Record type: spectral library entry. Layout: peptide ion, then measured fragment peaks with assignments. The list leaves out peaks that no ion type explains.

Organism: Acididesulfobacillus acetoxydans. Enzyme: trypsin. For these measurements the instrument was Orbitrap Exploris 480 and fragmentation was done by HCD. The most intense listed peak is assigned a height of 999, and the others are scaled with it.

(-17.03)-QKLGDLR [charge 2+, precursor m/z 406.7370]
'112.088' '20' "imm. R-NH3"
'158.094' '28' "y1-NH3"
'175.120' '240' "y1"
'222.125' '84' "b2-H2O"
'223.109' '26' "b2-NH3"
'240.135' '301' "b2"
'271.178' '56' "y2-NH3"
'288.204' '999' "y2"
'335.210' '97' "b3-H2O"
'353.220' '123' "b3"
'393.218' '21' "b4-NH3"
'398.228' '24' "prec-NH3²⁺"
'403.234' '59' "y3"
'410.242' '38' "b4"
'460.254' '376' "y4"
'507.262' '20' "b5-H2O"
'525.270' '71' "b5"
'556.315' '20' "y5-NH3"
'573.338' '454' "y5"
How sure: confident

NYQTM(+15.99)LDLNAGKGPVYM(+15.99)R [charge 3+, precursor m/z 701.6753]
'101.071' '197' "imm. Q"
'136.076' '379' "imm. Y"
'175.119' '61' "y1"
'186.124' '69' "int. GK"
'249.092' '59' "int. TM(+15.99)"
'250.120' '999' "a2"
'278.115' '244' "b2"
'292.130' '76' "int. YQ"
'389.147' '55' "b3-NH3"
'406.174' '207' "b3"
'462.249' '56' "y8²⁺"
'477.201' '51' "int. TM(+15.99)LD"
'485.218' '80' "y3"
'497.761' '52' "y9²⁺"
'554.786' '79' "y10²⁺"
'579.328' '60' "y11-CH4SO²⁺"
'611.327' '160' "y11²⁺"
'617.342' '74' "y5-CH4SO"
'636.845' '65' "y12-CH4SO²⁺"
'668.843' '188' "y12²⁺"
'674.364' '269' "y6-CH4SO"
'681.343' '157' "y5"
'693.385' '112' "y13-CH4SO²⁺"
'725.383' '237' "y13²⁺"
'738.363' '468' "y6"
'766.904' '154' "y14-CH4SO²⁺"
'798.902' '145' "y14²⁺"
'817.425' '416' "y15-CH4SO²⁺"
'849.430' '471' "y15²⁺"
'859.482' '102' "y8-CH4SO"
'866.455' '67' "y7"
'881.457' '156' "y16-CH4SO²⁺"
'904.456' '80' "y16-H2O²⁺"
'904.944' '191' "y16-NH3²⁺"
'913.453' '158' "y16²⁺"
'923.481' '183' "y8"
'930.523' '82' "y9-CH4SO"
'994.518' '104' "y9"
'1044.568' '81' "y10-CH4SO"
'1108.559' '101' "y10"
'1336.674' '55' "y12"
How sure: confident

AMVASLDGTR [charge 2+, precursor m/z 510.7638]
'104.054' '36' "imm. M"
'143.119' '110' "int. VA-CO"
'171.114' '90' "int. VA"
'173.131' '29' "int. SL-CO"
'175.091' '467' "a2"
'175.121' '86' "y1"
'201.125' '34' "int. SL"
'203.086' '584' "b2"
'302.154' '166' "b3"
'333.189' '280' "y3"
'448.214' '144' "y4"
'561.300' '124' "y5"
'648.333' '592' "y6"
'701.364' '52' "y7-H2O"
'719.372' '999' "y7"
'818.441' '693' "y8"
How sure: confident

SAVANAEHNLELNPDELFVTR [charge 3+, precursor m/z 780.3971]
'102.056' '62' "imm. E"
'131.082' '145' "a2"
'159.077' '191' "b2"
'171.114' '31' "int. AV"
'175.120' '44' "y1"
'185.093' '28' "int. PD-CO"
'213.088' '78' "int. PD"
'228.135' '50' "int. NL"
'258.146' '178' "b3"
'276.168' '70' "y2"
'329.184' '44' "b4"
'342.132' '88' "int. PDE"
'375.237' '86' "y3"
'447.710' '36' "b9²⁺"
'455.214' '38' "int. PDEL"
'479.756' '52' "y8-H2O²⁺"
'488.761' '440' "y8²⁺"
'494.240' '43' "int. EHNL"
'504.250' '54' "b10²⁺"
'522.307' '213' "y4"
'545.783' '38' "y9²⁺"
'560.264' '32' "b11-NH3²⁺"
'568.774' '78' "b11²⁺"
'635.390' '159' "y5"
'746.422' '47' "y6-H2O"
'764.436' '260' "y6"
'894.412' '117' "b9"
'958.508' '37' "y8-H2O"
'959.493' '31' "y8-NH3"
'976.516' '999' "y8"
'1005.997' '31' "y17²⁺"
'1007.496' '151' "b10"
'1033.016' '57' "y18-NH3²⁺"
'1041.530' '73' "y18²⁺"
'1073.530' '43' "y9-NH3"
'1090.559' '240' "y9"
'1119.505' '44' "b11-NH3"
'1136.539' '382' "b11"
'1203.642' '99' "y10"
'1249.621' '118' "b12"
'1332.688' '41' "y11"
'1363.671' '122' "b13"
How sure: confident

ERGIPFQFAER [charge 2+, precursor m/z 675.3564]
'101.072' '163' "imm. Q"
'120.082' '246' "imm. F"
'175.120' '760' "y1"
'269.128' '214' "b2-NH3"
'286.151' '216' "b2"
'456.263' '135' "b4"
'610.831' '878' "y10²⁺"
'666.348' '999' "prec-H2O²⁺"
'828.439' '193' "b7"
'894.455' '889' "y7"
'1064.551' '480' "y9"
'1175.592' '347' "b10"
How sure: fairly confident